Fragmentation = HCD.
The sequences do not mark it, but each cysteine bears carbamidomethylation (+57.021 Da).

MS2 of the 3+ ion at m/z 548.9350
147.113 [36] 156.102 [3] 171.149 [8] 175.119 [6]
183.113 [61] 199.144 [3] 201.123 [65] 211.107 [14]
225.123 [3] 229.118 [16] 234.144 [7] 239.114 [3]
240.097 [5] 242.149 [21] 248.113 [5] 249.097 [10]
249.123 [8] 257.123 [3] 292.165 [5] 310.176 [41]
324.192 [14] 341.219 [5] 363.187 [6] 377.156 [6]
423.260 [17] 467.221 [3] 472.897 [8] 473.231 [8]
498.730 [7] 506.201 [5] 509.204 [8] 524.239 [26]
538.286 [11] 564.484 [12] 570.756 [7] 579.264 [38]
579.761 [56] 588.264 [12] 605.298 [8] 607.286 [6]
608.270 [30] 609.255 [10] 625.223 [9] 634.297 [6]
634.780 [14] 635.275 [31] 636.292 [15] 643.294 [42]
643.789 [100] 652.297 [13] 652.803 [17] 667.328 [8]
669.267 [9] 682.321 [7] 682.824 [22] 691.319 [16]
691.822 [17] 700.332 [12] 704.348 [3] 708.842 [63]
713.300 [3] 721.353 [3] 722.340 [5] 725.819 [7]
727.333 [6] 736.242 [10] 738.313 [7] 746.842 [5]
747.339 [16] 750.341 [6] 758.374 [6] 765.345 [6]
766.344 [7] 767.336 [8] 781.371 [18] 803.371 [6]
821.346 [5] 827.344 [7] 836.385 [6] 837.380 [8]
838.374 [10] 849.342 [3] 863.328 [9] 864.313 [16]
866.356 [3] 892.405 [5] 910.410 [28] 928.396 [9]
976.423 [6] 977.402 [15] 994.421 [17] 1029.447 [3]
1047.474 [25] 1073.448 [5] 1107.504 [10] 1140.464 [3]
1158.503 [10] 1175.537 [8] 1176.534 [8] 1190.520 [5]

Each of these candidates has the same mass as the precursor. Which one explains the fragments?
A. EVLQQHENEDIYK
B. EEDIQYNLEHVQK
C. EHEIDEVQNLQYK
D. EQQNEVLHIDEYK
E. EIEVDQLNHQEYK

A
Match counts for b and y ions: 16 for A, 3 for B, 4 for C, 4 for D and 4 for E.

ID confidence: confident
Assignments:
m/z 147.113: y1
m/z 310.176: y2
m/z 423.260: y3
m/z 538.286: y4
m/z 667.328: y5
m/z 781.371: y6
m/z 910.410: y7
m/z 1047.474: y8
m/z 524.239: y8++
m/z 1175.537: y9
m/z 588.264: y9++
m/z 652.297: y10++
m/z 708.842: y11++
m/z 472.897: y11+++
m/z 758.374: y12++
m/z 229.118: b2
m/z 1107.504: b9
m/z 292.165: y2-H2O
m/z 892.405: y7-H2O
m/z 1158.503: y9-NH3
m/z 579.264: y9-H2O++
m/z 579.761: y9-NH3++
m/z 643.294: y10-H2O++
m/z 643.789: y10-NH3++
m/z 700.332: y11-NH3++
m/z 211.107: b2-H2O
m/z 324.192: b3-H2O
m/z 201.123: a2
m/z 242.149: int. LQ
m/z 257.123: int. QQ
m/z 341.219: int. VLQ
m/z 473.231: y11+++ M+1
m/z 652.803: y10++ M+1
m/z 1176.534: y9 M+1